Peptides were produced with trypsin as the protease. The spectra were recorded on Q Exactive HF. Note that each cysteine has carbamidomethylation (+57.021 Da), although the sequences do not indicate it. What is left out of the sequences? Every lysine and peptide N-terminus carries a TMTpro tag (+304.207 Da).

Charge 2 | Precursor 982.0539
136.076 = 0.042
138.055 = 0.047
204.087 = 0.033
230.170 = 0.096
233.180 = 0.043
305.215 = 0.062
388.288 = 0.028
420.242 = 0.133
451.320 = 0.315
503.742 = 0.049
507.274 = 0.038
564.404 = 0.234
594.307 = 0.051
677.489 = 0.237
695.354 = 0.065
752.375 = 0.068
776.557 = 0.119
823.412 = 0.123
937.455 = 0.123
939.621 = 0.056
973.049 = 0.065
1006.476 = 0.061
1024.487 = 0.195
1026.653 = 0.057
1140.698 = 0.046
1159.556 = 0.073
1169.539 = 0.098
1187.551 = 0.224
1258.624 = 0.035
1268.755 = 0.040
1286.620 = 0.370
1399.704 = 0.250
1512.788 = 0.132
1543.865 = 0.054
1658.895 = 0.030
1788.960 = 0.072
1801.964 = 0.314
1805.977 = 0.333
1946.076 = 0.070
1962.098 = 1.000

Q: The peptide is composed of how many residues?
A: It has 13 residues.

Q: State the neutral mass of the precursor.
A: It comes to 1962.093 Da, via (m/z − 1.00728) × 2.

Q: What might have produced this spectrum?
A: DSSTGANSYVIIK
Match confidence: 99%

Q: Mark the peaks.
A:
- immonium Y, 136.076
- cleaved tag, 305.215
- b1, 420.242
- y1, 451.320
- b2, 507.274
- y2, 564.404
- b3, 594.307
- y3, 677.489
- b4, 695.354
- b5, 752.375
- y4, 776.557
- b6, 823.412
- b7, 937.455
- y5, 939.621
- parent-H2O²⁺, 973.049
- b8-H2O, 1006.476
- b8, 1024.487
- y6, 1026.653
- y7, 1140.698
- a9, 1159.556
- b9-H2O, 1169.539
- b9, 1187.551
- a10, 1258.624
- y9, 1268.755
- b10, 1286.620
- b11, 1399.704
- b12, 1512.788
- y12, 1543.865

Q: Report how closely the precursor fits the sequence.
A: Taking 982.0532 as the calculated m/z, the error equals +0.7 ppm.